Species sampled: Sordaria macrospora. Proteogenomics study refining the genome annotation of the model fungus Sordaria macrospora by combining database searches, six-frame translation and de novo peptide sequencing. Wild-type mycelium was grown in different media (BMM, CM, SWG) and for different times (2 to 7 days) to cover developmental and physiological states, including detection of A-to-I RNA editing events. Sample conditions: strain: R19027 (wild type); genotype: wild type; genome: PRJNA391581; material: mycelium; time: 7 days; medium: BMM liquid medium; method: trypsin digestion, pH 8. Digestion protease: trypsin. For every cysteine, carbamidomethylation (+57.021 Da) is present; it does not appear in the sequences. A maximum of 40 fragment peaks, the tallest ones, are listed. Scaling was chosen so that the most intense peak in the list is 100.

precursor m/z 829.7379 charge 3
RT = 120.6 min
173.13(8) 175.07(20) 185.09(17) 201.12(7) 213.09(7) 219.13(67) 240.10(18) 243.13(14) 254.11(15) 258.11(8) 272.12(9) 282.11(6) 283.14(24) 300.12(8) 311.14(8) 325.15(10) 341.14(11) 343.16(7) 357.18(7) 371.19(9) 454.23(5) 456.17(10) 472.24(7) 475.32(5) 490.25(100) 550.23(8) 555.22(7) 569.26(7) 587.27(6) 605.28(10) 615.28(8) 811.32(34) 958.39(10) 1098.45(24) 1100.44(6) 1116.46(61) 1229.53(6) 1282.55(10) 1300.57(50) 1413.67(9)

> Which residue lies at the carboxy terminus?
Leucine or isoleucine, i.e. L/I.

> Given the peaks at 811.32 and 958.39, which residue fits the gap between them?
With a residue mass of 147.07, phenylalanine (F) matches the gap of 147.07.

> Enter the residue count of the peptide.
A total of 23 residues.

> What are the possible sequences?
FYEDQGAFTGIALLEQVDPSSSL, probability 99%

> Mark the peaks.
175.07 int(SS); 185.09 int(PS); 201.12 y2-H2O; 213.09 int(DP); 219.13 y2; 243.13 int(LE); 254.11 int(PSS-H2O); 272.12 int(PSS); 282.11 int(DPS-H2O); 283.14 a2; 300.12 int(DPS); 311.14 b2; 343.16 int(QVD); 357.18 int(EQV); 371.19 int(LEQ); 472.24 y5-H2O; 490.25 y5; 555.22 b4; 587.27 y6-H2O; 605.28 y6; 811.32 b7; 958.39 b8; 1098.45 b10-H2O; 1116.46 b10; 1229.53 b11; 1300.57 b12; 1413.67 b13

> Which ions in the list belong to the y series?
y2, y5 and y6.

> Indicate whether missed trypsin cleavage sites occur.
The peptide contains none.